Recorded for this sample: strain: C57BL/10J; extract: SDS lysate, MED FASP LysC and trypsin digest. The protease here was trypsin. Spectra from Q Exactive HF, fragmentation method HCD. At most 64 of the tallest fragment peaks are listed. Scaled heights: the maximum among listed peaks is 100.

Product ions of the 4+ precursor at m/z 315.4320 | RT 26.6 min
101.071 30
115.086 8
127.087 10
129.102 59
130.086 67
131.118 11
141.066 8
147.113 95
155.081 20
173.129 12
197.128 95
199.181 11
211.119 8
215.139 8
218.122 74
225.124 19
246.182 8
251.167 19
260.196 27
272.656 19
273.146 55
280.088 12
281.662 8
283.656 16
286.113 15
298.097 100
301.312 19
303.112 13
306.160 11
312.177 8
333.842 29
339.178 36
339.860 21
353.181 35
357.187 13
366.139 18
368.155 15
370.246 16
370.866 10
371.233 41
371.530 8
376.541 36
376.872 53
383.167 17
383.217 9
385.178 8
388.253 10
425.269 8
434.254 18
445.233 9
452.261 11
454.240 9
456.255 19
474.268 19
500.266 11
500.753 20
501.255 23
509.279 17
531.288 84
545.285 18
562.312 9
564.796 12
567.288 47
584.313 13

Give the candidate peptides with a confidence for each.
LQARLDQMRK (confidence 98%)

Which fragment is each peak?
101.071 -> imm(Q) | 129.102 -> y(1)-H2O | 130.086 -> y(1)-NH3 | 147.113 -> y(1) | 225.124 -> b(2)-NH3 | 273.146 -> y(4)-NH3++ | 281.662 -> y(4)++ | 339.178 -> y(5)++ | 339.860 -> y(8)+++ | 434.254 -> y(3) | 452.261 -> b(4)-NH3 | 456.255 -> internal ARLD | 509.279 -> y(8)++ | 545.285 -> y(4)-NH3 | 562.312 -> y(4) | 564.796 -> y(9)-NH3++

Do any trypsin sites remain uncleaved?
2 in total, after R4 and R9.